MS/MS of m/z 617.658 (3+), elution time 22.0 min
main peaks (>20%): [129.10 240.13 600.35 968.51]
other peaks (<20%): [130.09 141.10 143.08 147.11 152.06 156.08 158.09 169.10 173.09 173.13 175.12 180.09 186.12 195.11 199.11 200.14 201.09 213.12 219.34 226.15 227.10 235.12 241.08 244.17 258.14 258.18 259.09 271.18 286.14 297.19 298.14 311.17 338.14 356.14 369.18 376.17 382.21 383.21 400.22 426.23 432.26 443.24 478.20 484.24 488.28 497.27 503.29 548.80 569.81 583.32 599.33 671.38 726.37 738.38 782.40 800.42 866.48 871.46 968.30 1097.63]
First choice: AAKEPEEKPAEAPAKER
Confidence in the match: 99%
Modifications: none; Chemical formula: C79H131N23O28; Cleavages seen: 13 of 16; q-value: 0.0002
Peak identities: y(9) 968.51, b(5)-H2O++ 240.13, y(5) 600.35, y(1) 175.12, int EPE 356.14, b(4) 400.22, y(6) 671.38, int KEPE 484.24, y(8) 871.46, b(4)-H2O 382.21, y(7) 800.42, y(13)++ 726.37, b(3) 271.18, b(7)-H2O++ 369.18, int EPE-H2O 338.14, int PAE 298.14, y(1)-NH3 158.09, y(7)-H2O 782.40, y(3) 432.26, y(5)-NH3 583.32, y(4) 503.29, b(5) 497.27, y(10)++ 548.80, int KPA 297.19, b(2) 143.08

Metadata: Sample conditions: material: conidial surface peptides (trypsin shaving); medium: potato dextrose agar. The digestion used trypsin. Instrument | Q Exactive HF.